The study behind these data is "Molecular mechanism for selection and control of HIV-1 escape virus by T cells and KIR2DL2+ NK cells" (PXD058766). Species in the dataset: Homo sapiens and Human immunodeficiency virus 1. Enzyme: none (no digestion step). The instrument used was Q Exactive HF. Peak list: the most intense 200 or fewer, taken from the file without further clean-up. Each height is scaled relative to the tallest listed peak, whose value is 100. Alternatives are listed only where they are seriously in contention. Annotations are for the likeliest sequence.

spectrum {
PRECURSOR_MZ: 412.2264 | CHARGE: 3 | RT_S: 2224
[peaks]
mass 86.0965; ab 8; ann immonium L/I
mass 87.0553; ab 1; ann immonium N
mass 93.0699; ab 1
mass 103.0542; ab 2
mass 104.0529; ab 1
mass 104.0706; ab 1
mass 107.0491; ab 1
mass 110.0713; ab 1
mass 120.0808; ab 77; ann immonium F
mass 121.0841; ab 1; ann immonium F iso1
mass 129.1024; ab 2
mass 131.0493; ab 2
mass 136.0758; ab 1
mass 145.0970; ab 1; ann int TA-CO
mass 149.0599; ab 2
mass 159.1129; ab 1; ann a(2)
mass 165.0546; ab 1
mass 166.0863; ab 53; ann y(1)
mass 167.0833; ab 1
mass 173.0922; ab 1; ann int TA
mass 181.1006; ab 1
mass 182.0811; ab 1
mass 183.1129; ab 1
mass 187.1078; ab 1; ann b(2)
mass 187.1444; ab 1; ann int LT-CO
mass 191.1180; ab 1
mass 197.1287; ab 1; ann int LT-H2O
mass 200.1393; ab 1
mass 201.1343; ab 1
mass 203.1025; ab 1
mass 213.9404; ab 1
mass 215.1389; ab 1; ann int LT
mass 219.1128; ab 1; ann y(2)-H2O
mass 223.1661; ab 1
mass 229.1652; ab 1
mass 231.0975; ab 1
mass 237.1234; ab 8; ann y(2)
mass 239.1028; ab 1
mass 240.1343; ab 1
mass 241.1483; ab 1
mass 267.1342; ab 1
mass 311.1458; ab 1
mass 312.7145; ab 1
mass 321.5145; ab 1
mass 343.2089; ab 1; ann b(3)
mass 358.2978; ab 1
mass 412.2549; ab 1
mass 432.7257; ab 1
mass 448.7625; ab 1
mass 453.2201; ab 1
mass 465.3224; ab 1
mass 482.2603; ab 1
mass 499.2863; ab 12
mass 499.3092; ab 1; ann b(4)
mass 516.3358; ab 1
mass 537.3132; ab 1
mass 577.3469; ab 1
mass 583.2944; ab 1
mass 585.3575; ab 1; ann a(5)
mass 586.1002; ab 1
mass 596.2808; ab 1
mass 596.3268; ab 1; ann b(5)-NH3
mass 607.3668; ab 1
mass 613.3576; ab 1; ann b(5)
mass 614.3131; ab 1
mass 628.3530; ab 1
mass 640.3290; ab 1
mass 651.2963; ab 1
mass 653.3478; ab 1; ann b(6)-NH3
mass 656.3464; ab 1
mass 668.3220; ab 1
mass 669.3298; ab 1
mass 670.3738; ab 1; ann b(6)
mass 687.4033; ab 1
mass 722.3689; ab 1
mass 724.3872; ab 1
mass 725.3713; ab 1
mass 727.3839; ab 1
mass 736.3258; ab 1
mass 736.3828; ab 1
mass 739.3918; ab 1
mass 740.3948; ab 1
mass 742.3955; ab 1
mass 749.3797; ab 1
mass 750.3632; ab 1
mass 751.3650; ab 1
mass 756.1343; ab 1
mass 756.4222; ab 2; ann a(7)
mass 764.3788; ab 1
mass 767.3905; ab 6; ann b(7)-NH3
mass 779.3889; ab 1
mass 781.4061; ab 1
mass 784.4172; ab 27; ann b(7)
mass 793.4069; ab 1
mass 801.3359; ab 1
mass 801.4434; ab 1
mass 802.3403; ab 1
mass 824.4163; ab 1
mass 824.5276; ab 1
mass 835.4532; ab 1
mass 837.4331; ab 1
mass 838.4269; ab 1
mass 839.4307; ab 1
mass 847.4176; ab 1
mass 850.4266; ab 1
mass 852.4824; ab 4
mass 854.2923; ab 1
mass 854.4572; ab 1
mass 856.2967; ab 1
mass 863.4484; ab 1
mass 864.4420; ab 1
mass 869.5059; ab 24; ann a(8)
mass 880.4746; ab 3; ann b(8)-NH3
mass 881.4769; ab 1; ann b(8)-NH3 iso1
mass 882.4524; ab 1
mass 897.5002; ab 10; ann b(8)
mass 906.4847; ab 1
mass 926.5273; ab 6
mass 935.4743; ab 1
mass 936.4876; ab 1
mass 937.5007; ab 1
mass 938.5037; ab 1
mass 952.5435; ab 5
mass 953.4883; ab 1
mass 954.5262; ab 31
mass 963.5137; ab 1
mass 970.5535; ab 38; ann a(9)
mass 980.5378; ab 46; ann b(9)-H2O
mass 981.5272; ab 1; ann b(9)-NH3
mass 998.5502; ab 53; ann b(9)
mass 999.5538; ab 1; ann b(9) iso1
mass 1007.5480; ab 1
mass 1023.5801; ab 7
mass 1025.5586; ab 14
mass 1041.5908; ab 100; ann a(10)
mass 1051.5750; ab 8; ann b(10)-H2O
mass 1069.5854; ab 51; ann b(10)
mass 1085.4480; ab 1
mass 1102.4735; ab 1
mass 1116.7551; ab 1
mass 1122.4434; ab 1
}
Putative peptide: VSRRNGNLTAF - probable, 90%
Mods: none; Monoisotopic mass: 1233.6578 Da; Precursor mass error: -0.4 ppm; Matched intensity: 82%; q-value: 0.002; Protein match: Magnesium transporter NIPA2 (NIPA2, Q8N8Q9); Position in protein: 350-360; Organism: Homo sapiens; Precursor neutral mass: 1233.657 Da; Residues the ladder does not order: V1-S2